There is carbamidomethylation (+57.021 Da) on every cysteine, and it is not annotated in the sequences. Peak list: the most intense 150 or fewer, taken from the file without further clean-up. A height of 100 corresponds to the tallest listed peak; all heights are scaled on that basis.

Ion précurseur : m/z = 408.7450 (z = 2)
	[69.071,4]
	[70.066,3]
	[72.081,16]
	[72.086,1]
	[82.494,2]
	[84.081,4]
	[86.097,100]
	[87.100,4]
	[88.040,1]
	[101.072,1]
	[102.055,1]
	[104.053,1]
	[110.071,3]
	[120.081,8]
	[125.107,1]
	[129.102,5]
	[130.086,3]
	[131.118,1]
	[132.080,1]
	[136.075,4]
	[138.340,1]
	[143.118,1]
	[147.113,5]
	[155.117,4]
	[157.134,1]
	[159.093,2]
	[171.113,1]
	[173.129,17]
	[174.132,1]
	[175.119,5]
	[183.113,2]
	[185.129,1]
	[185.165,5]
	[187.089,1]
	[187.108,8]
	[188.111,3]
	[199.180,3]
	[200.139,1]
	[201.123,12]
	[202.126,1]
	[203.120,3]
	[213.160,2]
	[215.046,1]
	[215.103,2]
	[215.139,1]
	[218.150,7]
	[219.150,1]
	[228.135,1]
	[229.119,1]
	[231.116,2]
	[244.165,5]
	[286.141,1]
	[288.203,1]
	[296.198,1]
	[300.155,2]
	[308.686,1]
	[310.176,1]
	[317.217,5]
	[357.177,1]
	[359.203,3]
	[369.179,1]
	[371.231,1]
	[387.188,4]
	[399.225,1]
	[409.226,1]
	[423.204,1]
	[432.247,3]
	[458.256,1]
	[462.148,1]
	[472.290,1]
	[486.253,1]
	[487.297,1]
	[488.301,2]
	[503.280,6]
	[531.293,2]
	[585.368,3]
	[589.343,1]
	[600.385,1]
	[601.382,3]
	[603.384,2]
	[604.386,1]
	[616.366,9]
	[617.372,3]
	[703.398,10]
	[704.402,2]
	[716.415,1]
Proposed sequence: ISLADVAK
ID confidence: secure
Modifications: none
Molecular formula: C36H65N9O12
Calculated mass: 815.4753 Da
Error: +0.2 ppm
Bond coverage: 7 of 7
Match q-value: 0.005
Precursor neutral mass: 815.475 Da
Residues the ladder does not order: none
Peaks accounted for: 72.081 -> immonium V, 84.081 -> immonium K-NH3, 86.097 -> immonium L/I, 87.100 -> immonium L/I M+1, 88.040 -> immonium D, 129.102 -> y1-H2O, 130.086 -> y1-NH3, 143.118 -> internal VA-CO, 147.113 -> y1, 157.134 -> internal LA-CO, 171.113 -> internal VA, 173.129 -> a2, 174.132 -> a2 M+1, 183.113 -> b2-H2O, 185.129 -> internal LA, 187.108 -> internal DV-CO, 188.111 -> internal DV-CO M+1, 200.139 -> y2-H2O, 201.123 -> b2, 202.126 -> b2 M+1, 215.103 -> internal DV, 218.150 -> y2, 286.141 -> internal ADV, 296.198 -> b3-H2O, 300.155 -> internal LAD, 308.686 -> y6^2+, 317.217 -> y3, 357.177 -> internal ADVA, 387.188 -> internal SLAD, 399.225 -> internal LADV, 432.247 -> y4, 486.253 -> y5-NH3, 503.280 -> y5, 616.366 -> y6, 617.372 -> y6 M+1, 703.398 -> y7, 704.402 -> y7 M+1

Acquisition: Proteins were digested with trypsin. Spectra were acquired on Q Exactive HF.